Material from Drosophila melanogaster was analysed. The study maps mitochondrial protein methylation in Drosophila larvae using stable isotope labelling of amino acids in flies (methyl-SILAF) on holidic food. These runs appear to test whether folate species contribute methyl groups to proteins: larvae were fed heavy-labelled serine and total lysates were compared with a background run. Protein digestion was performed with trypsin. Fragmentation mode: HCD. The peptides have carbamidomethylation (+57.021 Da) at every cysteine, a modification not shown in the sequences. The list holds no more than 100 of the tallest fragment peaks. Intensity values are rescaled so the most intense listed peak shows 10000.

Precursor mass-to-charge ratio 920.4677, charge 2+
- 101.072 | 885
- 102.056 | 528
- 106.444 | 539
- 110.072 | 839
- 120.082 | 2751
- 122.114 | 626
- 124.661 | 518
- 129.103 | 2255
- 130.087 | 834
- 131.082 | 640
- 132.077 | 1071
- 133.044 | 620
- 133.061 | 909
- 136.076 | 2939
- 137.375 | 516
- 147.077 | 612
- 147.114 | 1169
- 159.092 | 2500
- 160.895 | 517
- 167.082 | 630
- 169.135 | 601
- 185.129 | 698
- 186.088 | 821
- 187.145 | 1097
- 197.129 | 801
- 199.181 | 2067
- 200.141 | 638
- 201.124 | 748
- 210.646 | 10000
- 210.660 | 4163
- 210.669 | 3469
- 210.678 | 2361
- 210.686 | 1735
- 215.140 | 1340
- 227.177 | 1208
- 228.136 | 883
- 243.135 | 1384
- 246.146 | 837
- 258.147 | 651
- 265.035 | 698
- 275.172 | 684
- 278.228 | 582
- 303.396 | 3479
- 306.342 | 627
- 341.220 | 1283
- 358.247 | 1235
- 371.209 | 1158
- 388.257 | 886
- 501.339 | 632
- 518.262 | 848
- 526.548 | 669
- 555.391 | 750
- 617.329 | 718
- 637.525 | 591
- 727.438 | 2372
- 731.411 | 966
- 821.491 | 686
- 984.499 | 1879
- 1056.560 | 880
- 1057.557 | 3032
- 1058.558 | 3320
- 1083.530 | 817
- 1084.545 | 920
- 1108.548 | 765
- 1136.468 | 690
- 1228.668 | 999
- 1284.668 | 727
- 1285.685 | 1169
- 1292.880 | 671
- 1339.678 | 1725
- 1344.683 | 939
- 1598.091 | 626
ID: LLNCPDADDVPELLQK (0.99)
Modified residues: only the fixed ones
Molecular formula: C79H130N20O28S
Precursor error: +6.8 ppm
Backbone bonds with an ion: 9 of 15
Measured neutral mass: 1838.921 Da
Matched peaks:
101.072  imm. Q
102.056  imm. E
129.103  y1-H2O+
130.087  y1-NH3+
133.044  imm. C(cam)
147.114  y1+
199.181  a2+
227.177  b2+
258.147  y2-NH3+
275.172  y2+
341.220  b3+
388.257  y3+
501.339  y4+
727.438  y6+
1056.560  y9+
1339.678  y12+